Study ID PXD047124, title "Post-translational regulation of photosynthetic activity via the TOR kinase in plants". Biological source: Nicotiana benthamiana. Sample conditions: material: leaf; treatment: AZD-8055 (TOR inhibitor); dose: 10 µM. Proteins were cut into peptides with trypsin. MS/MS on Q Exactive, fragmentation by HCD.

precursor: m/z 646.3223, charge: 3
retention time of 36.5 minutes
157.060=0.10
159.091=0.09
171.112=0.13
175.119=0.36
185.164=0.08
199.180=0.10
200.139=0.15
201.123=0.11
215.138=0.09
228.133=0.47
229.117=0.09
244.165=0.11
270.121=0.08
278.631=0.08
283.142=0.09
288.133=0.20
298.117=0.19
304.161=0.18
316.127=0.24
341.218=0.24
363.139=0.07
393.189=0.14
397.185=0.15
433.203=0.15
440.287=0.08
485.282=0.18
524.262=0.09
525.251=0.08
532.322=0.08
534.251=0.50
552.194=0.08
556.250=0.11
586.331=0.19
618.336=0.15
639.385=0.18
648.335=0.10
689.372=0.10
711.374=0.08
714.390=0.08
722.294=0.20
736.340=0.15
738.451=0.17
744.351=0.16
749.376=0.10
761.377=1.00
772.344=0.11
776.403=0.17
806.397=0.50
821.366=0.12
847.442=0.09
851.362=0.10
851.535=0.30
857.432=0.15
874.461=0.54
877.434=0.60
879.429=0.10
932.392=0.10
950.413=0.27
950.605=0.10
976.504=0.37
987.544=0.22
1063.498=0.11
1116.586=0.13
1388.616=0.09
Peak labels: 175.119 y1 +R | 304.161 y2 +E | 433.203 y3 +E | 534.251 y4 +T | 761.377 y6 +NL | 874.461 y7 +I | 987.544 y8 +I | 1116.586 y9 +E | 171.112 b2 +VA | 722.294 b7 | 821.366 b8 +V | 950.413 b9 +E | 1063.498 b10 +I | 744.351 y6-NH3 | 857.432 y7-NH3 | 932.392 b9-H2O | 341.218 internal-IIN
Top hit: VAYTDGDVEIINLTEER
Chance of being right: 99%
Calculated monoisotopic mass: 1935.9426 Da
Precursor error: +1.3 ppm
Backbone bonds with an ion: 10 of 16
From protein: Neurofilament heavy polypeptide isoform X1 (LOC104245078, A0A1U7Y487)